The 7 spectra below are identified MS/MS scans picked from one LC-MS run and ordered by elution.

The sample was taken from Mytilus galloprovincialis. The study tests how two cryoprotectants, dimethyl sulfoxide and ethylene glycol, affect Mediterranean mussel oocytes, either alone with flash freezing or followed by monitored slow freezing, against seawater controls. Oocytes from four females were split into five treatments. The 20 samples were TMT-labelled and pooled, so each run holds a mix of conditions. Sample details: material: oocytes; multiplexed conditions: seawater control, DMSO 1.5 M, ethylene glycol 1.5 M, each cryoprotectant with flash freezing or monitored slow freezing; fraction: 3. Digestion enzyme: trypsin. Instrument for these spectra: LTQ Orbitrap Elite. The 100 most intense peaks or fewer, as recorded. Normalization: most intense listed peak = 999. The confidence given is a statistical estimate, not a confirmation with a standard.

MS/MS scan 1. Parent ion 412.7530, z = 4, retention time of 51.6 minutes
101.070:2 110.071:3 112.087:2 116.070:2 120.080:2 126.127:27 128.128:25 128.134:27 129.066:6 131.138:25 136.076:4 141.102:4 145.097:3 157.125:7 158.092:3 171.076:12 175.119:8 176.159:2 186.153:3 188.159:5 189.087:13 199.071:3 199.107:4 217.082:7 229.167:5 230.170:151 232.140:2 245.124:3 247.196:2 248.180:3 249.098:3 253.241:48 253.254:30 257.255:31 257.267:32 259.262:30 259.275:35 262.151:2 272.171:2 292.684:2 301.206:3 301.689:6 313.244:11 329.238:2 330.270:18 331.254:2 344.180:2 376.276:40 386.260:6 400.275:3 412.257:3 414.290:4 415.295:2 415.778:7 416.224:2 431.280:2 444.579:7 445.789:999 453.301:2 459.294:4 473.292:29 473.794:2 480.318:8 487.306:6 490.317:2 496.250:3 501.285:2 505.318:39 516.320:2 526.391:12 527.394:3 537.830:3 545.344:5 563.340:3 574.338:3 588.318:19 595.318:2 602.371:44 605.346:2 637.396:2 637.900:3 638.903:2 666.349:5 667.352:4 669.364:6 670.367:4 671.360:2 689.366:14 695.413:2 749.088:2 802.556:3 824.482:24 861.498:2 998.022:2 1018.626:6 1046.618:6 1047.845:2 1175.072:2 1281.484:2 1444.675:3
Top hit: TDK(+229.16)DK(+229.16)PEK(+229.16)
Probability: 0.90
Peak labels: 126.127 is reporter ion, 128.128 is reporter ion, 128.134 is reporter ion, 131.138 is reporter ion, 189.087 is a2+, 199.071 is b2-H2O+, 217.082 is b2+, 230.170 is whole tag, 292.684 is y3-H2O++, 301.689 is y3++, 376.276 is y1+, 480.318 is y4++, 487.306 is y2-H2O+, 505.318 is y2+, 516.320 is y7+++, 537.830 is y5++, 563.340 is b6-H2O++, 574.338 is b3+, 602.371 is y3+, 671.360 is b4-H2O+, 689.366 is b4+, 1018.626 is a5+, 1046.618 is b5+

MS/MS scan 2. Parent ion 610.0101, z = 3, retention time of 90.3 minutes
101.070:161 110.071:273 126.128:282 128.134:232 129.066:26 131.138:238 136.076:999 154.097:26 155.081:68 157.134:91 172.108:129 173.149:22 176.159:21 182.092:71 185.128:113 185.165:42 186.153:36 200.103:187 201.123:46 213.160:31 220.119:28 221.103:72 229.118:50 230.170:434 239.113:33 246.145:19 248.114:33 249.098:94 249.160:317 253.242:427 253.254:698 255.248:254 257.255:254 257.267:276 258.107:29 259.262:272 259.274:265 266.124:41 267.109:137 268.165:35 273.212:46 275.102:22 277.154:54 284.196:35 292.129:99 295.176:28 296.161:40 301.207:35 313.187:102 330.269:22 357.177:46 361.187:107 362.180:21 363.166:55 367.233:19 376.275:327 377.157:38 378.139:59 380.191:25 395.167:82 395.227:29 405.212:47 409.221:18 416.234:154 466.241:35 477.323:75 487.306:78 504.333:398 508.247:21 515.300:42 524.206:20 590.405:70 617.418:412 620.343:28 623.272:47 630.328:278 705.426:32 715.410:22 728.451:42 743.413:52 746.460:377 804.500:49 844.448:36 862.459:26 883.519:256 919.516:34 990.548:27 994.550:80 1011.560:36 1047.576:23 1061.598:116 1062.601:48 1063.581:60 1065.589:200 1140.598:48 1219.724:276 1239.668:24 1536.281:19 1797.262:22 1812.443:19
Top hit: LYQAIVEQHEIQK(+229.16)
Probability: 0.99
Peak labels: 101.070 is imm Q, 110.071 is imm H, 126.128 is reporter ion, 128.134 is reporter ion, 131.138 is reporter ion, 136.076 is imm Y, 230.170 is whole tag, 249.160 is a2+, 277.154 is b2+, 284.196 is int AIV, 313.187 is int QAI, 357.177 is int VEQ, 362.180 is int HEI-H2O, 363.166 is int YQA, 376.275 is y1+, 377.157 is int EQH-H2O, 380.191 is int HEI, 395.167 is int EQH, 405.212 is b3+, 487.306 is y2-NH3+, 504.333 is y2+, 508.247 is int QHEI, 524.206 is int EQHE, 617.418 is y3+, 620.343 is y8++, 728.451 is y4-H2O+, 746.460 is y4+, 883.519 is y5+, 994.550 is y6-NH3+

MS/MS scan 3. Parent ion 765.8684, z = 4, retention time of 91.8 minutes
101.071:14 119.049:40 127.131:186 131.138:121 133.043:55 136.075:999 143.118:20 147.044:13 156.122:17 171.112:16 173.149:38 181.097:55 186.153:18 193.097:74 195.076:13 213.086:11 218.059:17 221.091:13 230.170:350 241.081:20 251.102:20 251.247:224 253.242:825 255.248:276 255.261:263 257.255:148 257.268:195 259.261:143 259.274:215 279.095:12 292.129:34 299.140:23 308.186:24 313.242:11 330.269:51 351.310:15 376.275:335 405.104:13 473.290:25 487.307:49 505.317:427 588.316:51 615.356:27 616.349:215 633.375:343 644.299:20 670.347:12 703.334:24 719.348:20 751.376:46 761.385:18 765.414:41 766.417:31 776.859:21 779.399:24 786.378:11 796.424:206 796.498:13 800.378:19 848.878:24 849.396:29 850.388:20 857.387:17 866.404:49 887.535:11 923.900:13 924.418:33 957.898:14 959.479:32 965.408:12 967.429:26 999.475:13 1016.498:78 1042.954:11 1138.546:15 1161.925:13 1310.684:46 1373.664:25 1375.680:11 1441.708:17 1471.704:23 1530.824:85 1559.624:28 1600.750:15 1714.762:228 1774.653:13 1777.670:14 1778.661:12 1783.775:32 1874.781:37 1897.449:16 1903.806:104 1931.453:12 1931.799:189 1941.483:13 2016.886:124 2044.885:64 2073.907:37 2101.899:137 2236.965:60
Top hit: YDK(+229.16)DDSK(+229.16)C(+57.02)EDC(+57.02)GLGYYQEK(+229.16)
Probability: 0.99
Peak labels: 101.071 is imm Q, 127.131 is reporter ion, 131.138 is reporter ion, 133.043 is imm C(cam), 136.075 is imm Y, 230.170 is whole tag, 251.102 is a2+, 279.095 is b2+, 308.186 is y3-H2O++, 376.275 is y1+, 405.104 is int C(+57.02)ED, 487.307 is y2-H2O+, 505.317 is y2+, 588.316 is int DK(+229.16)D, 615.356 is y3-H2O+, 616.349 is y3-NH3+, 633.375 is y3+, 703.334 is y13+++, 751.376 is b4+, 779.399 is y4-NH3+, 796.424 is y4+, 800.378 is b9++, 848.878 is b10-H2O++, 849.396 is b5-NH3+, 866.404 is b5+, 957.898 is b12-NH3++, 959.479 is y5+, 999.475 is y6-NH3+, 1016.498 is y6+, 1042.954 is b14-NH3++, 1310.684 is b7+, 1714.762 is b10+, 1874.781 is b11+, 1931.799 is b12+, 2044.885 is b13+, 2101.899 is b14+

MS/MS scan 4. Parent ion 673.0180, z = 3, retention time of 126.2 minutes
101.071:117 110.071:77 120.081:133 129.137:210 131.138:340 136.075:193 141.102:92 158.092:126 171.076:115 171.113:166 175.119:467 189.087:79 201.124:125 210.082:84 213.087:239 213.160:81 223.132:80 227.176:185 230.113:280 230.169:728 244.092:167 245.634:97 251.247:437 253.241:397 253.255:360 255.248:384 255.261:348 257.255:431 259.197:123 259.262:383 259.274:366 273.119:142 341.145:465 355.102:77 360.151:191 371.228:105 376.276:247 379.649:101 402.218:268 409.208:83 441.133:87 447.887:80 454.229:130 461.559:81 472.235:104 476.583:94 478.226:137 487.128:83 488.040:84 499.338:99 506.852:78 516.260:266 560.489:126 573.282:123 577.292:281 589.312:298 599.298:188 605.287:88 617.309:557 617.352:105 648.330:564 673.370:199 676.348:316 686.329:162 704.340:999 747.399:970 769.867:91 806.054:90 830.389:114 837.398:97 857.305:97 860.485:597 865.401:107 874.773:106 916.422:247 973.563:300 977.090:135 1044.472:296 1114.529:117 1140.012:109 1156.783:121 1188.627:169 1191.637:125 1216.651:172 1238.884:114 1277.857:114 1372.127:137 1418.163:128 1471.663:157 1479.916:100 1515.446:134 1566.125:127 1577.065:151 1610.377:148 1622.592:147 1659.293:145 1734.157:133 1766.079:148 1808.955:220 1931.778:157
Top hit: (+229.16)-GDNTSPN(+0.98)QLLVAVTSDR
Probability: 0.98
Peak labels: 101.071 is imm Q, 129.137 is reporter ion, 131.138 is reporter ion, 158.092 is y1-NH3+, 175.119 is y1+, 230.169 is whole tag, 259.197 is a1+, 273.119 is y2-NH3+, 341.145 is int PN(+0.98)Q, 360.151 is y3-NH3+, 371.228 is int VAVT, 402.218 is b2+, 454.229 is int PN(+0.98)QL, 478.226 is y4+, 516.260 is b3+, 577.292 is y5+, 589.312 is a4+, 599.298 is b4-H2O+, 617.309 is b4+, 648.330 is y6+, 676.348 is a5+, 686.329 is b5-H2O+, 704.340 is b5+, 747.399 is y7+, 860.485 is y8+, 916.422 is b7+, 973.563 is y9+, 1044.472 is b8+, 1216.651 is y11+

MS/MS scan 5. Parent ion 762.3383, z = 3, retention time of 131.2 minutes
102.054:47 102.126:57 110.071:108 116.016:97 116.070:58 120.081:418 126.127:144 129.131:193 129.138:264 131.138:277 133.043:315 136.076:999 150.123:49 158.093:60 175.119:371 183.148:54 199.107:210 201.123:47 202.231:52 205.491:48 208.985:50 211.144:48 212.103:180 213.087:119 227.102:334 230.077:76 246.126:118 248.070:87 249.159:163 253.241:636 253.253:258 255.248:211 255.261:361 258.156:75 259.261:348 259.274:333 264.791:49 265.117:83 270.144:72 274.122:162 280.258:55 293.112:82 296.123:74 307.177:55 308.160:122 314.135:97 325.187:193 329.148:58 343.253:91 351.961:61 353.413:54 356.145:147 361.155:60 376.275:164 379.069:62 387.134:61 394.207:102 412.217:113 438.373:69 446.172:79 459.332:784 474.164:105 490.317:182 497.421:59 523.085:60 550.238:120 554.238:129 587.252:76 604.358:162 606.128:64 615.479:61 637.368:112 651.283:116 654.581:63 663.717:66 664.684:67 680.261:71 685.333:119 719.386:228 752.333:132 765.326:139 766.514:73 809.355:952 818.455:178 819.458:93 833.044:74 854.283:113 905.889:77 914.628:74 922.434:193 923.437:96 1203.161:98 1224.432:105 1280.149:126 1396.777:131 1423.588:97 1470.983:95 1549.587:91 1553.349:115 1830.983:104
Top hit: NPLSC(+57.02)LC(+57.02)PEEYIGTTC(+57.02)NTR
Probability: 0.99
Peak labels: 102.054 is imm E, 126.127 is reporter ion, 129.131 is reporter ion, 129.138 is reporter ion, 131.138 is reporter ion, 133.043 is imm C(cam), 136.076 is imm Y, 158.093 is y1-NH3+, 175.119 is y1+, 212.103 is b2+, 258.156 is y2-H2O+, 307.177 is b3-H2O+, 308.160 is b3-NH3+, 325.187 is b3+, 356.145 is int PEE, 361.155 is int LSC(+57.02), 387.134 is int C(+57.02)PE, 394.207 is b4-H2O+, 412.217 is b4+, 550.238 is y4+, 554.238 is b5-H2O+, 651.283 is y5+, 685.333 is b6+, 752.333 is y6+, 809.355 is y7+, 922.434 is y8+, 923.437 is y8+ 13C

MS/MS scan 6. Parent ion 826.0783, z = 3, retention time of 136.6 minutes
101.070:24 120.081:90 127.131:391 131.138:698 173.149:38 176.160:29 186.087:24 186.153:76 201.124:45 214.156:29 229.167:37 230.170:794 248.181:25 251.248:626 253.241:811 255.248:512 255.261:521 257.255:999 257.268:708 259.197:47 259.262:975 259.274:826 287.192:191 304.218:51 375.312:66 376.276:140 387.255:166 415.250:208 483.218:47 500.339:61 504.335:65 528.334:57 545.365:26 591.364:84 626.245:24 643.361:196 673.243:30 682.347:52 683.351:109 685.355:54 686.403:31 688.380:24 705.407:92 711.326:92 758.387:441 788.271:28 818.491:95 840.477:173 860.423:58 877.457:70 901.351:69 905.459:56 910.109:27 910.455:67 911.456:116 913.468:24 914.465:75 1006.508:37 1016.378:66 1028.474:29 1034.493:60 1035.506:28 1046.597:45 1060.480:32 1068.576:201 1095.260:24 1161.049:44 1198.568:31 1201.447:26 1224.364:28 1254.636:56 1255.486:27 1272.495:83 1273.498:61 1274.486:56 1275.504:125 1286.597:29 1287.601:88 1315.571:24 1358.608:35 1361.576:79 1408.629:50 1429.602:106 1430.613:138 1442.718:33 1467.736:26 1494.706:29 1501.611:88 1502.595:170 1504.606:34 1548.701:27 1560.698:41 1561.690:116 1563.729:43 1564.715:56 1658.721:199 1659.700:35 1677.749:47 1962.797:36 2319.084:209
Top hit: (+229.16)-GQLDDFESTADIDINSQK(+229.16) and a sodium ion in place of a proton (+21.982 Da), position not fixed by the fragments
Probability: 0.90
Peak labels: 101.070 is imm Q, 120.081 is imm F, 127.131 is reporter ion, 131.138 is reporter ion, 230.170 is whole tag, 259.197 is a1+, 287.192 is b1+, 376.276 is y1+, 387.255 is a2+, 415.250 is b2+, 500.339 is a3+, 504.335 is y2+, 528.334 is b3+, 591.364 is y3+, 643.361 is b4+, 688.380 is y4-NH3+, 705.407 is y4+, 758.387 is b5+, 818.491 is y5+, 877.457 is a6+, 905.459 is b6+, 1006.508 is a7+, 1034.493 is b7+, 1068.576 is y7+, 1254.636 is y9+, 1408.629 is b11+, 1442.718 is y11+, 1658.721 is b13+

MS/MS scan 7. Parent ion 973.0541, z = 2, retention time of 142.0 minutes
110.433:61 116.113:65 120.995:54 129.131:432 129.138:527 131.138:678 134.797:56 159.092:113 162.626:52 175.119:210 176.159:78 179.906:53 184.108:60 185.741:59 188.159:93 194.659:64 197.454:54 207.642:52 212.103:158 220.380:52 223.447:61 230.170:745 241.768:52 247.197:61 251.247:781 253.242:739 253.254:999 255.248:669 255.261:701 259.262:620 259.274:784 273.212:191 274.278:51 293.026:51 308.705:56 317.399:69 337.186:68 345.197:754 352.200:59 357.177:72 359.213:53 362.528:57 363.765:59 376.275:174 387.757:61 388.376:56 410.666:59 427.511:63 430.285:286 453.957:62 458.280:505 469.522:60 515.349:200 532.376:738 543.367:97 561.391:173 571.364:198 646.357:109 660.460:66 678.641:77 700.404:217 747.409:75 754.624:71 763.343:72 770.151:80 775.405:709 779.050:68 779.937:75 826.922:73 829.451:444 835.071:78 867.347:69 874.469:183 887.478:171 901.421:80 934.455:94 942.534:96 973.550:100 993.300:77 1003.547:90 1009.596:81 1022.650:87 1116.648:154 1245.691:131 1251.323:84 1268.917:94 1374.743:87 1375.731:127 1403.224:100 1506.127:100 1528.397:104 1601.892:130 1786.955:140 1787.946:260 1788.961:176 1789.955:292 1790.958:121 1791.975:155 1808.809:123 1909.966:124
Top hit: (+229.16)-DLIEELVQEN(+0.98)K(+229.16)R
Probability: 0.98
Peak labels: 129.131 is reporter ion, 129.138 is reporter ion, 131.138 is reporter ion, 175.119 is y1+, 230.170 is whole tag, 345.197 is b1+, 357.177 is int VQE, 430.285 is a2+, 458.280 is b2+, 515.349 is y2-NH3+, 532.376 is y2+, 543.367 is a3+, 571.364 is b3+, 700.404 is b4+, 829.451 is b5+, 887.478 is y5-NH3+, 942.534 is b6+, 1116.648 is y7+, 1245.691 is y8+, 1374.743 is y9+